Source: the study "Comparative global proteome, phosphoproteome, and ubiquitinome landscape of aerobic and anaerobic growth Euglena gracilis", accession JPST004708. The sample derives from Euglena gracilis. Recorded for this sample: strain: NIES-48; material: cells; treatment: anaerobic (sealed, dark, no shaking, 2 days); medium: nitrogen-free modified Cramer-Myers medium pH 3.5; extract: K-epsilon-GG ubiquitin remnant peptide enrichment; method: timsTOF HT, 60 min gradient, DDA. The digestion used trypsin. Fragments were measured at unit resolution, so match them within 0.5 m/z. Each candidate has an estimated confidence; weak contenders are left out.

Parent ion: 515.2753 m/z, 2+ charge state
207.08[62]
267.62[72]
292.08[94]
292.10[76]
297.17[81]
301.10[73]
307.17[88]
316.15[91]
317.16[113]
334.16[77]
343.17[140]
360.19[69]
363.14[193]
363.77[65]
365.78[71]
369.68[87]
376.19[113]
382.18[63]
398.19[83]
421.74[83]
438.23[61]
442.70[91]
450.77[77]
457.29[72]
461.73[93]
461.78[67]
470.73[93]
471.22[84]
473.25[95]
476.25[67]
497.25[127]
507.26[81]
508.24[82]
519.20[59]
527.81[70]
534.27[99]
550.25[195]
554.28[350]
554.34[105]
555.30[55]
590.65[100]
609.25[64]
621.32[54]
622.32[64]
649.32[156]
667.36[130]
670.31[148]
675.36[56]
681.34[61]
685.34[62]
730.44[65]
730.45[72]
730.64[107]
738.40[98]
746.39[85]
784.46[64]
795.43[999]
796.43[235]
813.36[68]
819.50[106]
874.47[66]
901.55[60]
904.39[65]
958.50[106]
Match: AYGAIGHNVK (confidence 0.99)
Mods: none
Formula: C46H72N14O13
Calculated mass: 1028.5403 Da
Mass error: -4.2 ppm
Matched intensity: 45%
Bonds covered: 8 of 9
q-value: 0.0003
Neutral mass: 1028.536 Da
Order not fixed by the main ion series: V9-K10
Ion assignments: y(3) 360.19 | y(4) 497.25 | y(5) 554.28 | y(6) 667.36 | y(6)(2+) 334.16 | y(7) 738.40 | y(7)(2+) 369.68 | y(8) 795.43 | y(8)(2+) 398.19 | y(9) 958.50 | b(3) 292.08 | b(4) 363.14 | b(5) 476.25 | b(7) 670.31 | b(8) 784.46 | y(3)-NH3 343.17 | a(2) 207.08 | y(8) isotope 796.43